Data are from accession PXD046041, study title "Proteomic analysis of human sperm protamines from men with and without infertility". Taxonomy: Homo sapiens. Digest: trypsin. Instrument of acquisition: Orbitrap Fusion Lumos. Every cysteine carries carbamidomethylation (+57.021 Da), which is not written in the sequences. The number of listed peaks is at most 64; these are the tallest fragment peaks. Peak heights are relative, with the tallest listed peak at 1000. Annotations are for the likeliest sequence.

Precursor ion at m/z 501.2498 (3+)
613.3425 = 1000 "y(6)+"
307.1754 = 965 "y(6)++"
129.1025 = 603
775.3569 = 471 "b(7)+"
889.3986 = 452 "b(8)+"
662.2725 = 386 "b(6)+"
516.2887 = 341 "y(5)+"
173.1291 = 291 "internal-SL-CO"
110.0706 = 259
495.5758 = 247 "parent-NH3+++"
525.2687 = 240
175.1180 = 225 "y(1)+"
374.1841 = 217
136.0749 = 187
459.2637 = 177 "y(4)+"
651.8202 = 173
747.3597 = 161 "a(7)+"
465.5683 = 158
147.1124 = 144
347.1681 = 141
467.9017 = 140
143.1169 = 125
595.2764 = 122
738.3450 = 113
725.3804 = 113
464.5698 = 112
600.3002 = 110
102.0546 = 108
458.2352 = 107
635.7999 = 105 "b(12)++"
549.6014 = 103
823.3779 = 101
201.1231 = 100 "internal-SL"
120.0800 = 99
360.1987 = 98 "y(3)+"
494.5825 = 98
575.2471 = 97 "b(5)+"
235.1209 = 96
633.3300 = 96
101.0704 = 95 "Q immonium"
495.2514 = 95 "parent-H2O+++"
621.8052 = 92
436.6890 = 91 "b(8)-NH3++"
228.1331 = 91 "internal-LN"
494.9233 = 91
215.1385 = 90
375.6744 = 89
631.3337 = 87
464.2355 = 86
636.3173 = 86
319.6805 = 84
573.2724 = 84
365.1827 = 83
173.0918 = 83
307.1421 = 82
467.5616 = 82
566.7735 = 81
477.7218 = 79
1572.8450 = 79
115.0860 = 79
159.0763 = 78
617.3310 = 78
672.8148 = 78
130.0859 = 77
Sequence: TSRDDSLNPGVQGR (prob. 99%)
Calculated monoisotopic mass: 1500.7281 Da; Intensity explained: 50%; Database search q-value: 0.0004; From protein: TP53-target gene 5 protein (TP53TG5, Q9Y2B4)